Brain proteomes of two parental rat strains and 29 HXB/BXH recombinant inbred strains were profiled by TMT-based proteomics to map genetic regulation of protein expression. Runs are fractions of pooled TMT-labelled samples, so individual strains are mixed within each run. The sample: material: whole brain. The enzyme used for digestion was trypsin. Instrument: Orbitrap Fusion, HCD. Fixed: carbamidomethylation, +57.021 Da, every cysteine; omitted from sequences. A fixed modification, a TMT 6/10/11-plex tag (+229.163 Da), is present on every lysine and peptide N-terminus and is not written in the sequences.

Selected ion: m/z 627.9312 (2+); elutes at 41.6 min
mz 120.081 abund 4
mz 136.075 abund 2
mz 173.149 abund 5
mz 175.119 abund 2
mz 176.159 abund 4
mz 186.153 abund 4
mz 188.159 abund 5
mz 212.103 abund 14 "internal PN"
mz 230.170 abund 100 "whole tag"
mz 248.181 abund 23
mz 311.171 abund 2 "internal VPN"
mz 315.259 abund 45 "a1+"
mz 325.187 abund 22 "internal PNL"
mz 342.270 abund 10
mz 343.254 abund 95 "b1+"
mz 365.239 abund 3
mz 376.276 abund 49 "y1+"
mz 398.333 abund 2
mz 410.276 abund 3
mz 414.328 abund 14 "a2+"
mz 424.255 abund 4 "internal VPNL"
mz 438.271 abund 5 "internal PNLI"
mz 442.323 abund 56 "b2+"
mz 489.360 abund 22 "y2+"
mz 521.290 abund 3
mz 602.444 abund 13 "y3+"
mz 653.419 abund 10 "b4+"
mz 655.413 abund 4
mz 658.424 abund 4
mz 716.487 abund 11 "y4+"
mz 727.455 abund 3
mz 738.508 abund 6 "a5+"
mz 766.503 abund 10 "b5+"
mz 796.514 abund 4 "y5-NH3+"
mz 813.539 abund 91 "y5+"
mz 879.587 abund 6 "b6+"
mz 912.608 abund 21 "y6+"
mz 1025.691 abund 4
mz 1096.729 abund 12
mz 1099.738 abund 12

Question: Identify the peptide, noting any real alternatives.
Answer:
1) IVPNLIK (99%)

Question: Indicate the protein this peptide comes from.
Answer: LanC like glutathione S-transferase 2 (Lancl2, A0ABK0LJ32), residues 133 to 139; it is shared, with other genes numbering 1.

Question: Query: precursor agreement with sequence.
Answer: Calc. m/z 627.9311, error +0.1 ppm.